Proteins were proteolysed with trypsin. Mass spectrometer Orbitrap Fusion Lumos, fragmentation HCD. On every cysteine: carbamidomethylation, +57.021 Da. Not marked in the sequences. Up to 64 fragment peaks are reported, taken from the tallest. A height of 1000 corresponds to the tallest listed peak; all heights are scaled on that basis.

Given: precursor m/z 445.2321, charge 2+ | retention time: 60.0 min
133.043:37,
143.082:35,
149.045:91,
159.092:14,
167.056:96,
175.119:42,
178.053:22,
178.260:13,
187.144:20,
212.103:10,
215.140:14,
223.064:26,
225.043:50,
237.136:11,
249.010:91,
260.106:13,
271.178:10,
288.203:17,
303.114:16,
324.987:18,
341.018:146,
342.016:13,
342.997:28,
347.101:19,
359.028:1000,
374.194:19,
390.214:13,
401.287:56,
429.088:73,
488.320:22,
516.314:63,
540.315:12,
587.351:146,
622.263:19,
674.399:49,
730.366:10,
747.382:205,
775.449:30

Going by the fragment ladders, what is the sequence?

Precursor record: m/z 445.2321 | charge 2+ | neutral mass 888.450 Da.

The y series is read from the C-terminus and starts from water plus a proton (19.018):
y1 175.119: +156.101 = R
y2 288.203: +113.084 = L/I
y3 401.287: +113.084 = L/I
y4 516.314: +115.027 = D
y5 587.351: +71.037 = A
y6 747.382: +160.031 = C(+57.02)
What is left from the last y ion to MH+: 142.07 = possibly A + A

b ions read from the N-terminal end; the starting point is a proton (1.007):
b? 143.082: +142.075 = possibly A + A
b? 303.114: +160.032 = C(+57.02)

These singly charged ions give only part of the sequence: [142.075]CADLLR. L stands for leucine or isoleucine, which have the same mass.

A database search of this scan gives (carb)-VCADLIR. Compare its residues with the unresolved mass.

(carb)-V weighs 142.074, for the gap of 142.075.
The whole peptide comes to 888.449 Da, against 888.450 measured.

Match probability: 85%
Peak annotations:
747.382	y6
587.351	y5
516.314	y4
401.287	y3
175.119	y1
133.043	C(cam) immonium
143.082	b1
374.194	y6^2
347.101	internal CAD
288.203	y2
303.114	b2
271.178	y2-NH3